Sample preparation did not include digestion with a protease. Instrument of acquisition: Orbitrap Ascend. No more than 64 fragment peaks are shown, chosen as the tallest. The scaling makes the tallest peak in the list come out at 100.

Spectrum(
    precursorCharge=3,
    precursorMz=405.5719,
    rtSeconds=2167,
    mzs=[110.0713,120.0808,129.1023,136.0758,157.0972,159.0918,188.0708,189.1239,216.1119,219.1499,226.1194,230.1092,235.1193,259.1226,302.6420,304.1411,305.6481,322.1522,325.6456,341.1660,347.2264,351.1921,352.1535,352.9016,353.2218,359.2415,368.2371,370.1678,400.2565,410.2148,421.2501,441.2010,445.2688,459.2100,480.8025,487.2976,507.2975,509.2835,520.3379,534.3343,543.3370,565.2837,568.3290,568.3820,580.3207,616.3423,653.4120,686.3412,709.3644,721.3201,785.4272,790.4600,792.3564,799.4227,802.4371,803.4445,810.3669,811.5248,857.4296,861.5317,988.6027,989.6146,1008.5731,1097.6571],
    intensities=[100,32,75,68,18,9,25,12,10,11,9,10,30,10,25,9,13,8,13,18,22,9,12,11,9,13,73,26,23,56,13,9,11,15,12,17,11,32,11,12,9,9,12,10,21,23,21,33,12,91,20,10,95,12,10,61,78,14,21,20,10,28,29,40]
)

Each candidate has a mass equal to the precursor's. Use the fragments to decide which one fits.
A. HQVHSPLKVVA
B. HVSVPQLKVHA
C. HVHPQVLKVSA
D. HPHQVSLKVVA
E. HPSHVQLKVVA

Answer: E (HPSHVQLKVVA).

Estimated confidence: 99%
Peaks accounted for: imm H = 110.0713, y2 = 189.1239, b4^2 = 230.1092, b2 = 235.1193, b3-18 = 304.1411, b3 = 322.1522, b4-18 = 441.2010, b4 = 459.2100, b6 = 686.3412, b7 = 799.4227, b9-18 = 1008.5731